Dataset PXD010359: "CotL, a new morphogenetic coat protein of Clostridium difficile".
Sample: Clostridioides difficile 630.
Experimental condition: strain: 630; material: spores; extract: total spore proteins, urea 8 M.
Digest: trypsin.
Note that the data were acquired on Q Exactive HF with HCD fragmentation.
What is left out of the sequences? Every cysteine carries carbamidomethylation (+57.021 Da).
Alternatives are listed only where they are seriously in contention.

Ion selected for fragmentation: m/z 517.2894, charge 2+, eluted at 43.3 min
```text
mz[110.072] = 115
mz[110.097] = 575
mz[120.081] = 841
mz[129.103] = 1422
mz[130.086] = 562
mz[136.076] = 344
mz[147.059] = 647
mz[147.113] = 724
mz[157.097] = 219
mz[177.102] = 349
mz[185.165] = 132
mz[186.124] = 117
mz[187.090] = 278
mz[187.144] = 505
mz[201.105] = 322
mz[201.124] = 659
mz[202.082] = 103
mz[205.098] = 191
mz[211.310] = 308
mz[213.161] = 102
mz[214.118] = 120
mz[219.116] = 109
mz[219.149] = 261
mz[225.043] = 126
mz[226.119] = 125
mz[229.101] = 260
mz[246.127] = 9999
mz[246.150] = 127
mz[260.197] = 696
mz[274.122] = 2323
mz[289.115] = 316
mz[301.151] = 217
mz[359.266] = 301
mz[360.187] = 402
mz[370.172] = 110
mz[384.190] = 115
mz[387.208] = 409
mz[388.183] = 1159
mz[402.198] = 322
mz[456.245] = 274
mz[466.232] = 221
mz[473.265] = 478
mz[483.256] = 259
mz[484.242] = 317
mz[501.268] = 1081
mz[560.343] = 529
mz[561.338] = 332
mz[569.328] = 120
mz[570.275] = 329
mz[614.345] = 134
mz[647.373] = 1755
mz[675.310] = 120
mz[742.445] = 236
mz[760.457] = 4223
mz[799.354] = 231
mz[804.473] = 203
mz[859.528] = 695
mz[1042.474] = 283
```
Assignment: [+43.0058]-MVISSNVLK - likely
Neutral mass: 1032.564 Da
Identified fragments:
y1 +K 147.113
y2 +L 260.197
y3 +V 359.266
y5 +SN 560.343
y6 +S 647.373
y7 +I 760.457
y8 +V 859.528
b2 +[+43.0058]-MV 274.122
b3 +I 387.208
b6 +SSN 675.310
y1-H2O 129.103
y1-NH3 130.086
y7-H2O 742.445
a1 147.059
a2 246.127
internal VI-CO 185.165
internal NV-CO 186.124
internal IS 201.124
internal SN 202.082
internal VI 213.161
internal NV 214.118
internal SSN 289.115
internal SNV 301.151
internal SSNV 388.183
internal ISSN 402.198